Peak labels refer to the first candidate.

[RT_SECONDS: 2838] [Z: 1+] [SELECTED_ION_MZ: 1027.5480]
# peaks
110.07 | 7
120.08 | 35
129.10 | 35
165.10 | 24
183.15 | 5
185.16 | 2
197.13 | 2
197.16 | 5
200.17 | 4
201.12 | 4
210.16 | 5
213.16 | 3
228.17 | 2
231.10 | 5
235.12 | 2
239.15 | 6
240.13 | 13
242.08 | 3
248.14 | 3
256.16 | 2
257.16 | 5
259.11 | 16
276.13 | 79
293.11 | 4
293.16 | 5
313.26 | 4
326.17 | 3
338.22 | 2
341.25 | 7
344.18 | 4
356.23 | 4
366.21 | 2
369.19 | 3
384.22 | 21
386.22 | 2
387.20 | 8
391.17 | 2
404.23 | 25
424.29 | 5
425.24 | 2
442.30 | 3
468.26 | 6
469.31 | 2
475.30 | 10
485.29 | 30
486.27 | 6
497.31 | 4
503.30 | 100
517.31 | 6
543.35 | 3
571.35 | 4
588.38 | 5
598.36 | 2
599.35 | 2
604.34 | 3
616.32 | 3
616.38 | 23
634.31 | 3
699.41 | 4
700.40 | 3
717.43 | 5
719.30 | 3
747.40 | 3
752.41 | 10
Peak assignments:
| m/z | ion |
|---|---|
| 120.08 | immonium F |
| 185.16 | VI-CO internal |
| 200.17 | KV-CO internal |
| 213.16 | VI internal |
| 228.17 | KV internal |
| 231.10 | TE internal |
| 248.14 | a2 |
| 257.16 | QK internal |
| 276.13 | b2 |
| 293.11 | y2-H2O |
| 326.17 | ITE-H2O internal |
| 341.25 | KVI internal |
| 344.18 | ITE internal |
| 356.23 | QKV internal |
| 404.23 | b3 |
| 442.30 | KVIT internal |
| 469.31 | QKVI internal |
| 475.30 | a4 |
| 485.29 | b4-H2O |
| 486.27 | b4-NH3 |
| 503.30 | b4 |
| 588.38 | a5 |
| 599.35 | b5-NH3 |
| 616.38 | b5 |
| 699.41 | b6-H2O |
| 700.40 | b6-NH3 |
| 717.43 | b6 |
| 752.41 | y6 |
Best hit: FQKVITEY
Estimated confidence: 0.99
Alternative assignments: none in contention
Elemental formula: C49H74N10O14
Monoisotopic mass: 1026.5386 Da
Precursor error: +2.1 ppm
Bond coverage: 5 of 7
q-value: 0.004
Protein: Staphylococcal nuclease domain-containing protein 1 (SND1, Q7KZF4)

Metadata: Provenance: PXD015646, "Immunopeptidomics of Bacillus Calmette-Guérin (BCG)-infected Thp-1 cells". The study looks for mycobacterial peptides presented by HLA molecules on THP-1 macrophages infected with BCG, to find new tuberculosis vaccine antigens. HLA class I (W6/32) peptides were eluted from infected cells under several conditions (live or heat-killed BCG, with or without IFN-gamma plus anti-IL10, harvested at 1 or 7 days). Each sample was split into two HPLC fraction pools. Conditions of this sample: organism: Homo sapiens infected with Mycobacterium bovis BCG; strain: THP-1; material: macrophage-like cells (PMA-differentiated); treatment: infection with BCG-GFP; extract: HLA class I-bound peptides (W6/32 immunoprecipitation); fraction: pooled odd HPLC fractions. No protease was added before measurement. The experiment used Orbitrap Fusion Lumos as its mass spectrometer.